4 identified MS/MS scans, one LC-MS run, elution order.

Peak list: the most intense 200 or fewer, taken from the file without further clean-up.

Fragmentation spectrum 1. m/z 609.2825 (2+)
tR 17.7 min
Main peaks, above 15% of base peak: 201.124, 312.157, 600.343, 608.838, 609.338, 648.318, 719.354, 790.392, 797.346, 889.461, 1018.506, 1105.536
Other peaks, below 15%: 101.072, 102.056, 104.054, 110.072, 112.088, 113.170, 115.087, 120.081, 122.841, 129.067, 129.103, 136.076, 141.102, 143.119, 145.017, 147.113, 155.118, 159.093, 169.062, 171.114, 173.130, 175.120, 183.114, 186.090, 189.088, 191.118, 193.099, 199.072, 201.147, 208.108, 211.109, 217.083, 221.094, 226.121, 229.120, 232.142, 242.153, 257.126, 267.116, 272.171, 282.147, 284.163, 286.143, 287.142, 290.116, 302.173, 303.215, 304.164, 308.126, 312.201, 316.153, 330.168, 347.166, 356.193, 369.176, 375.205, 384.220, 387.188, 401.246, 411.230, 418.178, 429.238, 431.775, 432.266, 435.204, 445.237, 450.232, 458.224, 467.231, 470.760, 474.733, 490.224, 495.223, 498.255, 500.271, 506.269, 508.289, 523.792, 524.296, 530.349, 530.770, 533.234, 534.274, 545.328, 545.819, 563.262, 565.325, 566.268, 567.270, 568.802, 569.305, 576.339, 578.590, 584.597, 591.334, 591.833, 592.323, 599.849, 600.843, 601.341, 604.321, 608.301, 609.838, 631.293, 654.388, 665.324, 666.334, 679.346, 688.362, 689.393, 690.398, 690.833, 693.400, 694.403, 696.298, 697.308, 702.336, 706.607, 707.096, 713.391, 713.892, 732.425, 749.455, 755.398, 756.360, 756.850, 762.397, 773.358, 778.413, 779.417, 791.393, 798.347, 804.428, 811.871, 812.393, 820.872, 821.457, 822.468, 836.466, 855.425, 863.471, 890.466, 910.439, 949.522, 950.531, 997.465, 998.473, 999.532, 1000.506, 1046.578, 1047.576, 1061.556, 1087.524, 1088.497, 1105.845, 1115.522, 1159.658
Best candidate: GYSLTYGEDGR
Estimated confidence: 90%
Error: +11.8 ppm | Residues the ladder does not order: G1-Y2, G7-E8
What each peak is: 102.06 -> E immonium, 112.09 -> R-NH3 immonium, 136.08 -> Y immonium, 175.12 -> y1, 193.10 -> a2, 221.09 -> b2, 232.14 -> y2, 290.12 -> b3-H2O, 308.13 -> b3, 347.17 -> y3, 533.23 -> y5, 696.30 -> y6, 697.31 -> y6 isotope, 797.35 -> y7, 798.35 -> y7 isotope, 910.44 -> y8, 997.47 -> y9, 998.47 -> y9 isotope
Probably mixed in: ISEVAANVMER, charge 2, m/z 609.81; its peaks: 201.12 -> b2, 304.16 -> y2, 330.17 -> b3, 429.24 -> b4, 435.20 -> y3, 500.27 -> b5, 534.27 -> y4, 648.32 -> y5, 719.35 -> y6, 790.39 -> y7, 889.46 -> y8, 1018.51 -> y9, 1105.54 -> y10

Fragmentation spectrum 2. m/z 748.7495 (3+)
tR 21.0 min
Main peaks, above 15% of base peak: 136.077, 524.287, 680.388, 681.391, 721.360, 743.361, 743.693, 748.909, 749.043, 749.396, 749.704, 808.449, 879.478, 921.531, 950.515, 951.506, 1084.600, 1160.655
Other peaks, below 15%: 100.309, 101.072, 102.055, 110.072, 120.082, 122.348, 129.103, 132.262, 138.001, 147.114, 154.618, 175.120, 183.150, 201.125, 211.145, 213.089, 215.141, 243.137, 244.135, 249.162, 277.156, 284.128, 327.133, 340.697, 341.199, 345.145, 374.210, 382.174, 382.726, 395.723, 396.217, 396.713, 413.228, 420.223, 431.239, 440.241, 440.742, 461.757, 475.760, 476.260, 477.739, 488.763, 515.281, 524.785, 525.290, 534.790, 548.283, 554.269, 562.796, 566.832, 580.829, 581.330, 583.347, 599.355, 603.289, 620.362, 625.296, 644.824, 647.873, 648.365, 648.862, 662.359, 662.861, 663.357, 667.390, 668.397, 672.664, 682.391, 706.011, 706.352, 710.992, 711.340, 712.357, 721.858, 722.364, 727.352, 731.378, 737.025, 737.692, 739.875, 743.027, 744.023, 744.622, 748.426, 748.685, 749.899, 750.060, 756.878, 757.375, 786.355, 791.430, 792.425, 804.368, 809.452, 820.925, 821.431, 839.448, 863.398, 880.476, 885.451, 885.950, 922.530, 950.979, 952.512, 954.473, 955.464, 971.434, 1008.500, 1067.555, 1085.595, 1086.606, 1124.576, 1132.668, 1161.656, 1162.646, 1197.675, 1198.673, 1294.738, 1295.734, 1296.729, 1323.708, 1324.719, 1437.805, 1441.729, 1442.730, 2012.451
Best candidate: LARPASAPDAPIYIQPGLTHR
Estimated confidence: 99%
Error: +4.1 ppm | Residues the ladder does not order: L1-A7, P16-L18, T19-H20
What each peak is: 101.07 -> Q immonium, 110.07 -> H immonium, 136.08 -> Y immonium, 175.12 -> y1, 183.15 -> internal PI-CO, 211.15 -> internal PI, 213.09 -> internal PD, 215.14 -> internal LT, 249.16 -> internal IY-CO, 277.16 -> internal IY, 284.13 -> internal APD, 340.70 -> y6 2+, 341.20 -> y6 2+ isotope, 374.21 -> b8-NH3 2+, 382.73 -> b8 2+, 395.72 -> y7-H2O 2+, 396.22 -> y7-NH3 2+, 413.23 -> y3, 431.24 -> b9-H2O 2+, 440.24 -> b9 2+, 440.74 -> b9 2+ isotope, 475.76 -> b10 2+, 476.26 -> b10 2+ isotope, 515.28 -> b11-H2O 2+, 524.29 -> b11 2+, 524.79 -> b11 2+ isotope, 525.29 -> b11 2+ 2nd isotope, 580.83 -> b12 2+, 581.33 -> b12 2+ isotope, 599.36 -> y10 2+, 647.87 -> y11 2+, 662.36 -> b13 2+, 662.86 -> b13 2+ isotope, 663.36 -> b13 2+ 2nd isotope, 667.39 -> b7, 668.40 -> b7 isotope, 680.39 -> y6, 681.39 -> y6 isotope, 682.39 -> y6 2nd isotope, 791.43 -> y7-NH3, 808.45 -> y7, 809.45 -> y7 isotope, 879.48 -> b9, 880.48 -> b9 isotope, 921.53 -> y8, 922.53 -> y8 isotope, 950.52 -> b10, 1067.56 -> y9-NH3, 1084.60 -> y9, 1085.60 -> y9 isotope, 1086.61 -> y9 2nd isotope, 1160.66 -> b12, 1161.66 -> b12 isotope, 1197.68 -> y10, 1198.67 -> y10 isotope, 1294.74 -> y11, 1295.73 -> y11 isotope, 1296.73 -> y11 2nd isotope, 1323.71 -> b13, 1324.72 -> b13 isotope

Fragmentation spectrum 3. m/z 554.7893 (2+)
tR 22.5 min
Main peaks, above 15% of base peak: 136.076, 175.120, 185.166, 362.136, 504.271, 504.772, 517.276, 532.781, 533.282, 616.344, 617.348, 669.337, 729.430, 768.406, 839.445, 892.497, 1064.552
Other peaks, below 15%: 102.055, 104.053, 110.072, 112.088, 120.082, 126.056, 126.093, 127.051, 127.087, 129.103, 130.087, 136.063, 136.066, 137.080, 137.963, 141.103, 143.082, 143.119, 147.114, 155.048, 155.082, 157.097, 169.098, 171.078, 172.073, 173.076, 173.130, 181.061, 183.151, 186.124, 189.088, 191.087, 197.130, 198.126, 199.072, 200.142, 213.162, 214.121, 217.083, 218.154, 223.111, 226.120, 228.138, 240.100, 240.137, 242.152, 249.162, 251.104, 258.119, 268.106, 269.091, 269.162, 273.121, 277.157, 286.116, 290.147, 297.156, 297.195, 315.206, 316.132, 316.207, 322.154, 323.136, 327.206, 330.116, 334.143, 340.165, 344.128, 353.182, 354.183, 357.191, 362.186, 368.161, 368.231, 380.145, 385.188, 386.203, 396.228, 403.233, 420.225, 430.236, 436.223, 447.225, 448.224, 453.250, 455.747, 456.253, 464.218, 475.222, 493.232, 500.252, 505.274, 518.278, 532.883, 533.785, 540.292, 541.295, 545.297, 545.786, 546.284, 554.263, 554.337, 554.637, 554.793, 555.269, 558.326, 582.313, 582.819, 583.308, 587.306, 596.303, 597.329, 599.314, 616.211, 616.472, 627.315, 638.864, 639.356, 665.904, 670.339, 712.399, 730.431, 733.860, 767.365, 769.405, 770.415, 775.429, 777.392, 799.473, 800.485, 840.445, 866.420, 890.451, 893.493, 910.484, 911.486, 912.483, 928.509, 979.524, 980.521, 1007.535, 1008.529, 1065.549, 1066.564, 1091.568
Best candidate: ESYLVNIDR
Estimated confidence: 99%
Error: +7.2 ppm | Residues the ladder does not order: none
What each peak is: 102.06 -> a1, 112.09 -> R-NH3 immonium, 136.08 -> Y immonium, 137.08 -> Y immonium isotope, 175.12 -> y1, 185.17 -> internal LV-CO, 186.12 -> internal VN-CO, 189.09 -> a2, 199.07 -> b2-H2O, 200.14 -> internal NI-CO, 213.16 -> internal LV, 214.12 -> internal VN, 217.08 -> b2, 223.11 -> internal SY-CO, 228.14 -> internal NI, 249.16 -> internal YL-CO, 251.10 -> internal SY, 273.12 -> y2-NH3, 277.16 -> internal YL, 290.15 -> y2, 327.21 -> internal LVN, 362.14 -> b3-H2O, 380.15 -> b3, 386.20 -> y3-NH3, 403.23 -> y3, 475.22 -> b4-H2O, 493.23 -> b4, 500.25 -> y4-NH3, 517.28 -> y4, 518.28 -> y4 isotope, 545.79 -> precursor-H2O 2+, 546.28 -> precursor-H2O 2+ isotope, 599.31 -> y5-NH3, 616.34 -> y5, 617.35 -> y5 isotope, 712.40 -> y6-NH3, 729.43 -> y6, 730.43 -> y6 isotope, 892.50 -> y7, 979.52 -> y8, 980.52 -> y8 isotope
Probably mixed in: GNNVLVGPAAVEHLDR, charge 3, m/z 554.30; its peaks: 172.07 -> b2, 286.12 -> b3, 385.19 -> b4, 540.29 -> y4, 669.34 -> y5, 768.41 -> y6, 839.45 -> y7, 893.49 -> b10, 910.48 -> y8, 1007.54 -> y9, 1064.55 -> y10

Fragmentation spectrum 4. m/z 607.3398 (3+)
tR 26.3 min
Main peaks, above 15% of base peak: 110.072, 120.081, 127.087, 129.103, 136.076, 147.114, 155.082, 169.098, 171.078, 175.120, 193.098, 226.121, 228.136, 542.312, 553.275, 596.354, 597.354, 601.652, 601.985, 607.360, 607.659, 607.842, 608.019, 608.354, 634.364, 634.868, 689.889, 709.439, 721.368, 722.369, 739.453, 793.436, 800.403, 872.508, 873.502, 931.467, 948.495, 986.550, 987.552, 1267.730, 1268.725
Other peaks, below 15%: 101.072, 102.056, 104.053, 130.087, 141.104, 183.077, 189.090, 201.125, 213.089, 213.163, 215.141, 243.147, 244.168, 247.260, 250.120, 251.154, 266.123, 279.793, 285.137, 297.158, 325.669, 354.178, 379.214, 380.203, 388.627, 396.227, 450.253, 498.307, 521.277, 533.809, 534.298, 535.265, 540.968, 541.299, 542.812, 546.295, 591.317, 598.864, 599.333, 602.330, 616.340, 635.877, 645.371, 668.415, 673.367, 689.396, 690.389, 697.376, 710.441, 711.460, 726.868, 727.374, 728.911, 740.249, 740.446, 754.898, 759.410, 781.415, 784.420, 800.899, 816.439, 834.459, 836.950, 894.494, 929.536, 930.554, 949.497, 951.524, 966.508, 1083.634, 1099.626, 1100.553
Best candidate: GPAQAQPALNYIGAHLAK
Estimated confidence: 98%
Error: +12.9 ppm | Residues the ladder does not order: G1-P2, A5-Q6, P7-A8, G13-A17
What each peak is: 101.07 -> Q immonium, 110.07 -> H immonium, 127.09 -> a2, 129.10 -> y1-H2O, 130.09 -> y1-NH3, 136.08 -> Y immonium, 141.10 -> internal PA-CO, 147.11 -> y1, 155.08 -> b2, 169.10 -> internal PA, 201.13 -> y2-NH3, 226.12 -> b3, 228.14 -> internal LN, 251.15 -> internal HL, 297.16 -> internal PAQ, 354.18 -> b4, 396.23 -> internal PALN, 535.27 -> b6-H2O, 553.28 -> b6, 596.35 -> y6, 597.35 -> y6 isotope, 601.65 -> precursor-NH3 3+, 601.99 -> precursor-NH3 3+ isotope, 634.36 -> y12 2+, 634.87 -> y12 2+ isotope, 689.89 -> y13-NH3 2+, 690.39 -> y13-NH3 2+ isotope, 709.44 -> y7, 710.44 -> y7 isotope, 721.37 -> b8, 722.37 -> b8 isotope, 816.44 -> b9-H2O, 834.46 -> b9, 872.51 -> y8, 931.47 -> b10-NH3, 948.50 -> b10, 949.50 -> b10 isotope, 986.55 -> y9, 987.55 -> y9 isotope, 1099.63 -> y10, 1267.73 -> y12, 1268.73 -> y12 isotope
Probably mixed in: RLLDLGAPDIIVRNEK, charge 3, m/z 608.03; its peaks: 498.31 -> b4, 645.37 -> y5, 668.42 -> b6, 739.45 -> b7

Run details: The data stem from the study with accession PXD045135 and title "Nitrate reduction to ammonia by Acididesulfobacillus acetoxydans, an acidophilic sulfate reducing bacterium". The analysed material came from Acididesulfobacillus acetoxydans. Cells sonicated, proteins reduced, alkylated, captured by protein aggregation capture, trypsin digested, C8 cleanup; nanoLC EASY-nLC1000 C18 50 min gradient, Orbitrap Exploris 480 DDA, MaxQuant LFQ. Conditions of this sample: strain: DSM 29876; material: cells; medium: anoxic basal medium with glycerol and yeast extract; time: mid-exponential phase; treatment: nitrate as electron acceptor (20 mM nitrate). Digested with trypsin. Instrument = Orbitrap Exploris 480; fragmentation = HCD.